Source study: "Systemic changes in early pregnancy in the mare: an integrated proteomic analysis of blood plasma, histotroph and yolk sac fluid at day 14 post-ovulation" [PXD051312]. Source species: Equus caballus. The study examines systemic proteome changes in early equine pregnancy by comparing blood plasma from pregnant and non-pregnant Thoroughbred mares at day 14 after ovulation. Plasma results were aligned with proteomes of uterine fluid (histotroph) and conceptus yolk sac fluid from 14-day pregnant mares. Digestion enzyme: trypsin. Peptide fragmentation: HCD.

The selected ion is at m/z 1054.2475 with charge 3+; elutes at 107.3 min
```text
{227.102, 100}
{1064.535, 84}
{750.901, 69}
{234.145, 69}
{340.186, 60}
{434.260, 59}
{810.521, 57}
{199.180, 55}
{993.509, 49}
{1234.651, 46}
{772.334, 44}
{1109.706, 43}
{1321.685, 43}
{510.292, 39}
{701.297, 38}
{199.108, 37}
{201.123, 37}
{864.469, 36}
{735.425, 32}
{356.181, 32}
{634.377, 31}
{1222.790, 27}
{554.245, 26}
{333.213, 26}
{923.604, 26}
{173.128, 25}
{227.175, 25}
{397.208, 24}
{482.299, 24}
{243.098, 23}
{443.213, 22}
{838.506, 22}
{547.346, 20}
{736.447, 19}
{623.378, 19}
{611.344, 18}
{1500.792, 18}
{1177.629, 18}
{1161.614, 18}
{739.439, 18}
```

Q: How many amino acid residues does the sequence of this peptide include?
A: A total of 30 residues.

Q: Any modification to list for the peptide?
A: No, none to report.

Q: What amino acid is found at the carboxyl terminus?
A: Lysine, symbol K.

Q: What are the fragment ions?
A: [(173.128, "internal SL-CO"), (199.108, "internal PE-CO"), (199.180, "a2"), (201.123, "internal SL"), (227.102, "internal PE"), (227.175, "b2"), (234.145, "y2"), (333.213, "y3"), (340.186, "internal LPE"), (397.208, "internal PELG"), (434.260, "y4"), (443.213, "internal IAEE"), (510.292, "internal PELGI"), (547.346, "y5"), (611.344, "internal PELGIT"), (623.378, "b6"), (634.377, "y6"), (735.425, "y7"), (864.469, "y8"), (993.509, "y9"), (1177.629, "y11"), (1234.651, "y12"), (1321.685, "y13")]

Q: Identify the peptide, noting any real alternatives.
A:
1. ILPELGITKVFSLEADLSGIAEETSLTVSK - 0.98

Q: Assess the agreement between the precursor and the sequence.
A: Theory gives m/z 1054.2462; the error is then +1.3 ppm.

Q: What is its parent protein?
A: Serpin family A member 1 (SERPINA1, F7CYP1), residues 329 to 358.

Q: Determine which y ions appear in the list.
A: y2, y3, y4, y5, y6, y7, y8, y9, y11, y12 and y13.

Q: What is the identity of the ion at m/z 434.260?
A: Ion y4 is the peak at m/z 434.260: the last 4 residues (TVSK), charge 1+.